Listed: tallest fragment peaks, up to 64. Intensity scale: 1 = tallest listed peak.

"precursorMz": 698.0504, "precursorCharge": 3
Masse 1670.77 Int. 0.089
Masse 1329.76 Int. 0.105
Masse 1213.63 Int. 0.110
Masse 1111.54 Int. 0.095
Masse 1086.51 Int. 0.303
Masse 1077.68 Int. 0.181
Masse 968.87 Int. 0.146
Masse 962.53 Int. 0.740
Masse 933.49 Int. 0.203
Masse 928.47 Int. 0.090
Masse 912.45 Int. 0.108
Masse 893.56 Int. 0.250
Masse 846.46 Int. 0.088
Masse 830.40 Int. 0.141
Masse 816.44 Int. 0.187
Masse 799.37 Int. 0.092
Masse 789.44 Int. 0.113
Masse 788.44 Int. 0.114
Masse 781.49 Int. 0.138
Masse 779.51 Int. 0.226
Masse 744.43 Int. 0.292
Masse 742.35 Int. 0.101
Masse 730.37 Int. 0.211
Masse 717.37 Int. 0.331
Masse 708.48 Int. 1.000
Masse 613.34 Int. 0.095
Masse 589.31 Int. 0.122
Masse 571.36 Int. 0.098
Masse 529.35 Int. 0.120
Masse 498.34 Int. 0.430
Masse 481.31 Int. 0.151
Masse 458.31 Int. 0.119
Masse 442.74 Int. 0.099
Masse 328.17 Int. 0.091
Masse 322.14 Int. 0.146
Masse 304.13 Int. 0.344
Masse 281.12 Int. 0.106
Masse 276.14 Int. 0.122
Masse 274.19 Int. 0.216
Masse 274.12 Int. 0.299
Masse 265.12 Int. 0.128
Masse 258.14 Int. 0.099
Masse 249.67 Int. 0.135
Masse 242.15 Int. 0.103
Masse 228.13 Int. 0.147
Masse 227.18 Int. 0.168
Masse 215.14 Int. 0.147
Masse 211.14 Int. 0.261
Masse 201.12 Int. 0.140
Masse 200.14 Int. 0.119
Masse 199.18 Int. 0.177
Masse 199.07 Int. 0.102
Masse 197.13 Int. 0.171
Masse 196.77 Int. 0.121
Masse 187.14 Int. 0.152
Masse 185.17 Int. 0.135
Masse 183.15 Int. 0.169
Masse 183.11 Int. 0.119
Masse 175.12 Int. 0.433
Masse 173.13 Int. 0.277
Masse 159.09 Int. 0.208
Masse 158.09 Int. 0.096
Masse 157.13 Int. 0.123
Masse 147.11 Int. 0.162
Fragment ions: {"y_1-NH3+": 158.09, "y_1+": 175.12, "y_4++": 249.67, "b_2+": 274.12, "y_4-NH3+": 481.31, "y_4+": 498.34, "y_6+": 708.48, "y_7+": 779.51, "y_8+": 893.56, "y_10+": 1077.68, "b_9+": 1086.51, "y_12+": 1329.76}
Potential peptides:
- IC(+57.02)FQITHDALNAPLPILR (confidence 0.99)
Modifications: carbamidomethylation on C2
Molecular formula: C95H154N26O25S
Calculated monoisotopic mass: 2091.1299 Da
Error: -0.3 ppm
Share of listed intensity explained: 30%
Bond coverage: 9 of 17
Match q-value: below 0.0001
Species: Dicentrarchus labrax
Order taken from the database: I1-C2, F3-T6, H7-D8, P13-L14, P15-L17
Probably mixed in: RGDFIQVLDNSDPNWWK, 3+, precursor 697.34. Ions: y_1+ 147.11, b_5+ 589.31, b_6+ 717.37, y_5+ 730.37, b_7+ 816.44

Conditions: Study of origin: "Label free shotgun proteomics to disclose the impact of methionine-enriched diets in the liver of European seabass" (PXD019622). The specimen is from Dicentrarchus labrax. Recorded for this sample: material: liver; time: 85 days of feeding. Digestion of the proteins employed trypsin. Measured on Q Exactive.